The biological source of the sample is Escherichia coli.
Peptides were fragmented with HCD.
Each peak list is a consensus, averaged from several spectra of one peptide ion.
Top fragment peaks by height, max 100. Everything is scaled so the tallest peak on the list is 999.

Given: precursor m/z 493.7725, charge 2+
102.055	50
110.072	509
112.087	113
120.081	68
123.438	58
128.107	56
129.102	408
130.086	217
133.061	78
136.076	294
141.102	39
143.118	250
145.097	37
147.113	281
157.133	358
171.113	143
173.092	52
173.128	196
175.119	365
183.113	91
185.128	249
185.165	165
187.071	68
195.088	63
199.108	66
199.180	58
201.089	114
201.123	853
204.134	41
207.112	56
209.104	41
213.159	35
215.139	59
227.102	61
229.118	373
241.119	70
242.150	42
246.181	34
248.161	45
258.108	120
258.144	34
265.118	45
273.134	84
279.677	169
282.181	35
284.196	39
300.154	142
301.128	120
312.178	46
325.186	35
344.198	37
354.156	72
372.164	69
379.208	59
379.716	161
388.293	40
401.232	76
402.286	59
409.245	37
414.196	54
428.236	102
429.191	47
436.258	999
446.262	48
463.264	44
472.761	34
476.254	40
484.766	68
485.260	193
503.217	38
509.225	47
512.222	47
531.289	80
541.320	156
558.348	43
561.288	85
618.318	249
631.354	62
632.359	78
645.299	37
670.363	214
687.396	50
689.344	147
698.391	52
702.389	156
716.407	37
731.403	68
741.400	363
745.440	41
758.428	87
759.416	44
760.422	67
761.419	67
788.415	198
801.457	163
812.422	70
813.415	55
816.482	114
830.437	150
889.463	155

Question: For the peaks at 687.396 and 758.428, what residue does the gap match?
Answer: Gap 71.032: alanine (A), residue mass 71.037.

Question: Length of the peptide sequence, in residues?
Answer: It has 8 residues.

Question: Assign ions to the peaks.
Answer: y1 (175.12); y4 (558.35); y4 2+ (279.68); y5 (687.40); y5 2+ (344.20); y6 (758.43); y6 2+ (379.72); y7 2+ (436.26); b2 (229.12); b3 (300.15); b7 (812.42); y3-NH3 (428.24); y4-NH3 (541.32); y5-NH3 (670.36); y6-NH3 (741.40); a2 (201.12); prec-H2O 2+ (484.77); prec-NH3 2+ (485.26); imm. E (102.06); imm. R-NH3 (112.09); b7 iso1 (813.42)

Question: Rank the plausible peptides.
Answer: DLAELNRR
Confidence: 0.99

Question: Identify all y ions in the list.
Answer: y1, y4, y5, y6 and y7.

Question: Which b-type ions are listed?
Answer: b2, b3 and b7.